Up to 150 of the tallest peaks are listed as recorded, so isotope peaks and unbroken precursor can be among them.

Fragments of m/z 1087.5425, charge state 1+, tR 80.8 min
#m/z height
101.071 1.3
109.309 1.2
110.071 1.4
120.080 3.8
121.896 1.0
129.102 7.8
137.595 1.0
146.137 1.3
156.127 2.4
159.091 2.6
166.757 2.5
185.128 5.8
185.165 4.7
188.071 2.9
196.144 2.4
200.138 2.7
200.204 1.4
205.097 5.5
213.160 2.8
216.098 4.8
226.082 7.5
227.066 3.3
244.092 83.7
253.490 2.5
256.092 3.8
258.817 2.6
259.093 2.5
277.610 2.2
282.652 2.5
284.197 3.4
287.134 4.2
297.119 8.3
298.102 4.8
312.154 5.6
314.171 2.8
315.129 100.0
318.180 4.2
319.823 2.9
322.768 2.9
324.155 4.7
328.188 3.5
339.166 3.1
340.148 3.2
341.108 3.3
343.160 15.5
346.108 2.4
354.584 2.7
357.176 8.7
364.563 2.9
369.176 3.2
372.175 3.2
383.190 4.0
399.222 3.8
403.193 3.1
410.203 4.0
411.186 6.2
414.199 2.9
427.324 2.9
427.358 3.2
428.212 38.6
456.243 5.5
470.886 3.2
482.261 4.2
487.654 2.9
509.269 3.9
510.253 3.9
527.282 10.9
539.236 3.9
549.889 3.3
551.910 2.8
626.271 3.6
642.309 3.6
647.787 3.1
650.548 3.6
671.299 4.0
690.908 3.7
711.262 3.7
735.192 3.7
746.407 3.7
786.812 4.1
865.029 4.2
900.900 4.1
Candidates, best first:
- NEALVDQLW (secure)
Mods: none
Molecular formula: C49H74N12O16
Error: +0.6 ppm
Explained intensity: 64%
Neutral mass: 1086.535 Da
Ion assignments:
imm Q: 101.071
imm W: 159.091
internal AL: 185.128
internal LV-CO: 185.165
y1: 205.097
internal LV: 213.160
a2: 216.098
b2: 244.092
internal ALV: 284.197
a3: 287.134
internal EAL: 314.171
b3: 315.129
y2: 318.180
internal LVD: 328.188
internal VDQ: 343.160
internal DQL: 357.176
internal ALVD: 399.222
b4-H2O: 410.203
b4-NH3: 411.186
b4: 428.212
internal LVDQ: 456.243
b5-H2O: 509.269
b5-NH3: 510.253
b5: 527.282
b6: 642.309

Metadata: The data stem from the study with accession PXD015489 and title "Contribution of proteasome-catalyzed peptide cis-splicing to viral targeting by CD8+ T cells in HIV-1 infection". The sample is from Homo sapiens. Conditions of this sample: strain: C8166; material: T cell line cells; treatment: uninfected; extract: HLA class I-bound peptides (W6/32 immunoprecipitation). Digestion protocol: none (no protease). Spectra from Orbitrap Fusion Lumos.